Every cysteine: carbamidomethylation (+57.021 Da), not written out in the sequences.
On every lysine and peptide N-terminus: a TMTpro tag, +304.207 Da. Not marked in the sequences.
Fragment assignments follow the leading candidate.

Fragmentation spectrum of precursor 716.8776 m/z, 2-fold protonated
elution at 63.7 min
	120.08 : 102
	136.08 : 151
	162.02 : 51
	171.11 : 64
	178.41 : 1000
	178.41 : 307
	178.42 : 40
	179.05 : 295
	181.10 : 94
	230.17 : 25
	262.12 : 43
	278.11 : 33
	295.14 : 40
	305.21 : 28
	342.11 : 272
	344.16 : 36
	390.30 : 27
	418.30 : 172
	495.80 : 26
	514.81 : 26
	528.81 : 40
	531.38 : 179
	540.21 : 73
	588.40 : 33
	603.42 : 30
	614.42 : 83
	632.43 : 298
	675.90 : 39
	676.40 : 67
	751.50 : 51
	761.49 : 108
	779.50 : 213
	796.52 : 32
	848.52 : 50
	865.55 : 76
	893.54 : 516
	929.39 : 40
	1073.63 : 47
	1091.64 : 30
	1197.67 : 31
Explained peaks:
120.08 immonium F
136.08 immonium Y
179.05 y1
262.12 internal FN
305.21 intact tag
342.11 y2
390.30 a1
418.30 b1
531.38 b2
540.21 y4
614.42 b3-18
632.43 b3
751.50 a4
761.49 b4-18
779.50 b4
865.55 a5
893.54 b5
1073.63 b7-18
1091.64 b7
Best candidate: LLTFNPTYC 99%
Elemental formula: C60[13C]7H102N12[15N]2O18S | Calculated mass: 1431.7393 Da | Error: +1.0 ppm | Share of listed intensity explained: 57% | Bonds covered: 7 of 8 | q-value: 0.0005 | Species: Homo sapiens | Precursor neutral mass: 1431.741 Da | Order not fixed by the main ion series: P6-T7

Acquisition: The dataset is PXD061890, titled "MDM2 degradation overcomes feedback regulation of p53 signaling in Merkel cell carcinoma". The sample was prepared from Homo sapiens. The study tests whether degrading MDM2 (KTX-049, KT-253) activates p53 more potently than inhibiting it (DS-3032) in Merkel cell carcinoma. In this dataset, virus-positive MCC cell lines MKL-1 and WaGa were treated in triplicate with DMSO, KTX-049 or DS-3032 for 1 or 24 h. Their proteomes were profiled by TMT multiplexing, with each run being one fraction of a cell-line plex. Proteolytic enzyme: trypsin. Peptides were fragmented with HCD and the spectra were recorded on Orbitrap Fusion Lumos.